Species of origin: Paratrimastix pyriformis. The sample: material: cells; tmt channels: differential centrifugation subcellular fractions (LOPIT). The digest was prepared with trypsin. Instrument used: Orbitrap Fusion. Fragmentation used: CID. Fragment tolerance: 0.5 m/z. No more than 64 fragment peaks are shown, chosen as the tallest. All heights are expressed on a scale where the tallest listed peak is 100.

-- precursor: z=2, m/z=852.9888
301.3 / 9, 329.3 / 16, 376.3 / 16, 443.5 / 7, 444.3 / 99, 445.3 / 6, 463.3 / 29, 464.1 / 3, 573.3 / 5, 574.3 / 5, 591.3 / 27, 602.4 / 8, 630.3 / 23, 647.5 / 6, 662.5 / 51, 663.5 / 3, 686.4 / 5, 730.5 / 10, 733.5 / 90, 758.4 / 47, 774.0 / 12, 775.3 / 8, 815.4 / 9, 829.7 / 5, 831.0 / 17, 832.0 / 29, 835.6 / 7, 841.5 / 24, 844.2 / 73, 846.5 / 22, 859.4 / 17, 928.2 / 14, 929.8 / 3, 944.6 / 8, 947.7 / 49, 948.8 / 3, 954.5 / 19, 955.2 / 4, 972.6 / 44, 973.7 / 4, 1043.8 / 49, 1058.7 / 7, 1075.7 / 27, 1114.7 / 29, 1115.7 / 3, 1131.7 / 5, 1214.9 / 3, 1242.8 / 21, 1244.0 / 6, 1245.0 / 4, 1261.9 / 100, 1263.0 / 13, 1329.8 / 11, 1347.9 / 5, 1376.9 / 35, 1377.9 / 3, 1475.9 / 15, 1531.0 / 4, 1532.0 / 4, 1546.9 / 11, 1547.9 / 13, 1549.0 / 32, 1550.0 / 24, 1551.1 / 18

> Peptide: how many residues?
Length: 11 residues.

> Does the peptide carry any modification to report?
Yes - a TMT 6/10/11-plex tag on the N-terminus and a TMT 6/10/11-plex tag on K11.

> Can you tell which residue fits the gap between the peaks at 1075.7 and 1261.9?
A residue mass of 186.1, that of tryptophan (W), matches the observed gap of 186.2.

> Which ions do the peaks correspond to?
376.3: y1 +K(tmt) | 463.3: y2 +S | 591.3: y3 +Q | 662.5: y4 +A | 733.5: y5 +A | 846.5: y6 +I | 947.7: y7 +T | 1075.7: y8 +Q | 1261.9: y9 +W | 1376.9: y10 +D | 329.3: b1 +(tmt)-V | 444.3: b2 +D | 630.3: b3 +W | 758.4: b4 +Q | 859.4: b5 +T | 972.6: b6 +I | 1043.8: b7 +A | 1114.7: b8 +A | 1242.8: b9 +Q | 1329.8: b10 +S | 573.3: y3-H2O | 574.3: y3-NH3 | 829.7: y6-NH3 | 929.8: y7-H2O | 1058.7: y8-NH3 | 841.5: b5-H2O | 954.5: b6-H2O | 301.3: a1 | 602.4: a3 | 730.5: a4 | 944.6: a6 | 1214.9: a9 | 844.2: prec-H2O²⁺ | 464.1: y2+i | 663.5: y4+i | 948.8: y7+i | 973.7: b6+i | 1115.7: b8+i | 1244.0: b9+i | 1263.0: y9+i | 1377.9: y10+i

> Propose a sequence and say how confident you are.
(tmt)-VDWQTIAAQSK(tmt) (prob. 0.99)

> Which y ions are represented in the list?
y1, y2, y3, y4, y5, y6, y7, y8, y9 and y10.

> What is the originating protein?
F-actin-capping protein subunit alpha (PAPYR_4139, A0ABQ8UKL0), residues 265 to 275.